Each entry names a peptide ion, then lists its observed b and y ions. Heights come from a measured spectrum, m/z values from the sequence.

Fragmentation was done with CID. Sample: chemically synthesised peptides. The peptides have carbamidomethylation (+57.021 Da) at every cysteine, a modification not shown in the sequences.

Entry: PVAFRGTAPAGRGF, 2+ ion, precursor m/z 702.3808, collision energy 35
197.13=5 [b(2)]  223.11=9 [y(2)]  268.17=96 [b(3)]  338.18=3 [y(7)(2+)]  365.21=67 [b(7)(2+)]  379.21=18 [y(3)]  400.72=20 [b(8)(2+)]  415.23=39 [b(4)]  417.22=6 [y(9)(2+)]  436.23=72 [y(4)]
484.77=14 [b(10)(2+)]  495.27=66 [y(10)(2+)]  507.27=28 [y(5)]  513.28=18 [b(11)(2+)]  568.80=140 [y(11)(2+)]  571.34=260 [b(5)]  591.33=1000 [b(12)(2+)]  604.32=521 [y(6)]  619.84=165 [b(13)(2+)]  675.36=206 [y(7)]
729.40=88 [b(7)]  776.40=86 [y(8)]  800.44=467 [b(8)]  833.43=752 [y(9)]  897.49=44 [b(9)]  968.53=238 [b(10)]  989.53=2 [y(10)]  1025.55=160 [b(11)]  1136.60=18 [y(11)]  1207.63=4 [y(12)]
1306.70=4 [y(13)]

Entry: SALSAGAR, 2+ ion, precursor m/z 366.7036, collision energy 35
159.08=333 [b(2)]  175.12=42 [y(1)]  231.13=9 [y(5)(2+)]  246.16=37 [y(2)]  272.16=425 [b(3)]  287.67=395 [y(6)(2+)]  303.18=401 [y(3)]  323.19=38 [y(7)(2+)]  359.19=189 [b(4)]  374.21=293 [y(4)]
430.23=185 [b(5)]  461.25=840 [y(5)]  487.25=17 [b(6)]  558.29=20 [b(7)]  574.33=1000 [y(6)]  645.37=11 [y(7)]

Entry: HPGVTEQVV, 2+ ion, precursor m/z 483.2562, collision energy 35
196.11=1 [b(4)(2+)]  217.15=148 [y(2)]  235.12=72 [b(2)]  246.63=1 [b(5)(2+)]  292.14=1 [b(3)]  311.15=4 [b(6)(2+)]  345.21=44 [y(3)]  375.18=292 [b(7)(2+)]  391.21=82 [b(4)]  474.26=370 [y(4)]
492.26=29 [b(5)]  575.30=56 [y(5)]  621.30=83 [b(6)]  674.37=1 [y(6)]  731.39=74 [y(7)]  749.36=1000 [b(7)]  828.45=3 [y(8)]  848.43=863 [b(8)]

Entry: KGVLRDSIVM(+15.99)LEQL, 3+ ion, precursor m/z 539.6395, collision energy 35
186.12=1 [b(2)]  260.16=118 [y(2)]  277.69=7 [b(5)(2+)]  285.19=1 [b(3)]  335.21=4 [b(6)(2+)]  378.72=2 [b(7)(2+)]  389.20=68 [y(3)]  398.28=4 [b(4)]  435.26=29 [b(8)(2+)]  502.29=36 [y(4)]
554.38=1 [b(5)]  558.32=238 [b(10)(2+)]  610.32=1 [y(10)(2+)]  614.86=358 [b(11)(2+)]  649.32=31 [y(5)]  666.86=4 [y(11)(2+)]  669.40=6 [b(6)]  679.38=1000 [b(12)(2+)]  716.40=2 [y(12)(2+)]  743.41=716 [b(13)(2+)]
748.39=10 [y(6)]  756.44=1 [b(7)]  861.48=1 [y(7)]  869.52=2 [b(8)]  948.51=25 [y(8)]  968.59=1 [b(9)]  1063.53=1 [y(9)]  1115.62=1 [b(10)]  1219.64=1 [y(10)]  1357.75=1 [b(12)]

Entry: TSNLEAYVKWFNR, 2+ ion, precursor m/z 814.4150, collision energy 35
289.16=51 [y(2)]  303.13=50 [b(3)]  416.21=67 [b(4)]  425.24=6 [y(6)(2+)]  436.23=242 [y(3)]  542.29=53 [y(8)(2+)]  545.26=62 [b(5)]  606.81=89 [y(9)(2+)]  616.29=65 [b(6)]  622.31=1000 [y(4)]
663.35=172 [y(10)(2+)]  670.34=18 [b(11)(2+)]  720.38=330 [y(11)(2+)]  727.36=19 [b(12)(2+)]  750.40=800 [y(5)]  763.89=133 [y(12)(2+)]  779.36=101 [b(7)]  849.47=520 [y(6)]  878.43=132 [b(8)]  1006.52=27 [b(9)]
1012.54=702 [y(7)]  1083.57=838 [y(8)]  1192.60=146 [b(10)]  1212.62=517 [y(9)]  1325.70=72 [y(10)]  1339.67=45 [b(11)]  1439.74=24 [y(11)]  1453.71=31 [b(12)]  1526.78=1 [y(12)]

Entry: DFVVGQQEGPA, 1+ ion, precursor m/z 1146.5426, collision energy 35
362.17=41 [b(3)]  373.17=16 [y(4)]  461.24=53 [b(4)]  501.23=184 [y(5)]  518.26=34 [b(5)]  629.29=112 [y(6)]  646.32=139 [b(6)]  686.31=343 [y(7)]  774.38=367 [b(7)]  785.38=591 [y(8)]
884.45=270 [y(9)]  903.42=1000 [b(8)]  960.44=908 [b(9)]  1031.52=31 [y(10)]  1057.49=63 [b(10)]

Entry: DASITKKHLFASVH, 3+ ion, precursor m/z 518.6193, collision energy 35
156.08=253 [y(1)]  187.07=112 [b(2)]  207.11=14 [y(4)(2+)]  255.15=41 [y(2)]  274.10=110 [b(3)]  337.19=50 [y(6)(2+)]  342.18=79 [y(3)]  387.19=111 [b(4)]  405.72=415 [y(7)(2+)]  413.21=202 [y(4)]
441.25=110 [b(8)(2+)]  469.76=127 [y(8)(2+)]  488.24=261 [b(5)]  497.79=641 [b(9)(2+)]  533.81=116 [y(9)(2+)]  560.28=437 [y(5)]  571.32=73 [b(10)(2+)]  584.34=477 [y(10)(2+)]  606.84=133 [b(11)(2+)]  616.33=55 [b(6)]
640.88=514 [y(11)(2+)]  650.36=84 [b(12)(2+)]  673.37=301 [y(6)]  684.39=1000 [y(12)(2+)]  699.89=875 [b(13)(2+)]  744.43=160 [b(7)]  810.43=104 [y(7)]  881.48=64 [b(8)]  938.52=52 [y(8)]  994.57=22 [b(9)]
1066.62=3 [y(9)]  1141.64=5 [b(10)]  1167.66=2 [y(10)]  1212.67=32 [b(11)]

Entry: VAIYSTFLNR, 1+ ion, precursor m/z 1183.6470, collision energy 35
402.25=420 [y(3)]  447.26=367 [b(4)]  534.29=149 [b(5)]  549.31=1000 [y(4)]  635.34=110 [b(6)]  650.36=812 [y(5)]  737.39=934 [y(6)]  782.41=641 [b(7)]  895.49=431 [b(8)]  900.46=646 [y(7)]
1009.54=250 [b(9)]  1013.54=698 [y(8)]  1084.58=236 [y(9)]

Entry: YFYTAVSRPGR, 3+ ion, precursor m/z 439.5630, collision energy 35
165.10=1 [y(3)(2+)]  175.12=2 [y(1)]  232.14=1 [y(2)]  243.15=3 [y(4)(2+)]  286.67=4 [y(5)(2+)]  311.14=107 [b(2)]  329.19=9 [y(3)]  336.20=11 [y(6)(2+)]  371.72=17 [y(7)(2+)]  422.24=95 [y(8)(2+)]
474.20=10 [b(3)]  485.29=2 [y(4)]  494.75=39 [b(8)(2+)]  503.78=1000 [y(9)(2+)]  543.27=1 [b(9)(2+)]  572.33=2 [y(5)]  575.25=3 [b(4)]  577.31=69 [y(10)(2+)]  646.29=1 [b(5)]  671.39=1 [y(6)]
742.43=1 [y(7)]  745.36=1 [b(6)]  832.39=1 [b(7)]  843.48=1 [y(8)]

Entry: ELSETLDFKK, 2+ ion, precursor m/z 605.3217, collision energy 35
243.13=106 [b(2)]  275.21=68 [y(2)]  330.17=46 [b(3)]  376.22=24 [y(6)(2+)]  422.28=573 [y(3)]  459.21=47 [b(4)]  484.26=762 [y(8)(2+)]  532.27=39 [b(9)(2+)]  537.30=390 [y(4)]  540.80=396 [y(9)(2+)]
560.26=34 [b(5)]  650.39=324 [y(5)]  673.34=29 [b(6)]  751.43=634 [y(6)]  788.37=204 [b(7)]  880.48=222 [y(7)]  935.44=56 [b(8)]  967.51=1000 [y(8)]  1063.53=105 [b(9)]  1080.59=9 [y(9)]